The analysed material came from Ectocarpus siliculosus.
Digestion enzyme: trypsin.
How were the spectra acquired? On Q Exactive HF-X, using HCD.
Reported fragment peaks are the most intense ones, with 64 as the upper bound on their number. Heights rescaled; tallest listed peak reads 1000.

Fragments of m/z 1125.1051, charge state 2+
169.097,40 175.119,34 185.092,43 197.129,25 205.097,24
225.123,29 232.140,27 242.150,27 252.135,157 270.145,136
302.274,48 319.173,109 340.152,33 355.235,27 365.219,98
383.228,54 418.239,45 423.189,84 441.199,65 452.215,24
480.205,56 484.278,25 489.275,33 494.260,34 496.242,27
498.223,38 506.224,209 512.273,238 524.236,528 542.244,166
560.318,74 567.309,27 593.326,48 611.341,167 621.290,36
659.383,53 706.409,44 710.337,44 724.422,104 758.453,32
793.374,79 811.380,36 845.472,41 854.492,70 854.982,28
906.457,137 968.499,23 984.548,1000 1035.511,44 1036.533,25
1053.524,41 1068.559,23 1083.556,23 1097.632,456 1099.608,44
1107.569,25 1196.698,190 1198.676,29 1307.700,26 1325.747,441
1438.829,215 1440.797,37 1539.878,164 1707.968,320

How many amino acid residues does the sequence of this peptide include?
22 residues in total.

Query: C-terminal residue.
Arginine, written R.

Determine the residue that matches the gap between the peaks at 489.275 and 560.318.
They sit 71.043 apart, and that matches alanine (A) (residue mass 71.037).

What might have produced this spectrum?
[Gln->pyro-Glu]-QLDTTPATIEVLPEVVAAVSGR (prob. 99%)

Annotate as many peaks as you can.
169.097 is int. PA | 175.119 is y1 | 197.129 is a2 | 225.123 is b2 | 232.140 is y2 | 242.150 is int. VAA | 252.135 is int. TPA-H2O | 270.145 is int. TPA | 319.173 is y3 | 340.152 is b3 | 383.228 is int. PATI | 418.239 is y4 | 423.189 is b4-H2O | 441.199 is b4 | 489.275 is y5 | 512.273 is int. PATIE | 524.236 is b5-H2O | 542.244 is b5 | 560.318 is y6 | 611.341 is int. PATIEV | 621.290 is b6-H2O | 659.383 is y7 | 710.337 is b7 | 758.453 is y8 | 793.374 is b8-H2O | 811.380 is b8 | 845.472 is y17-H2O++ | 854.492 is y17++ | 906.457 is b9-H2O | 984.548 is y10 | 1035.511 is b10-H2O | 1053.524 is b10 | 1097.632 is y11 | 1196.698 is y12 | 1325.747 is y13 | 1438.829 is y14 | 1539.878 is y15 | 1707.968 is y17

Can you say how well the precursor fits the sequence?
The theoretical m/z is 1125.1048, which gives an error of +0.3 ppm.

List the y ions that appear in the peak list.
y1, y2, y3, y4, y5, y6, y7, y8, y10, y11, y12, y13, y14, y15 and y17.

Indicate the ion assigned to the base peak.
That's y10 at m/z 984.548, in other words the last 10 residues (PEVVAAVSGR), charge 1+.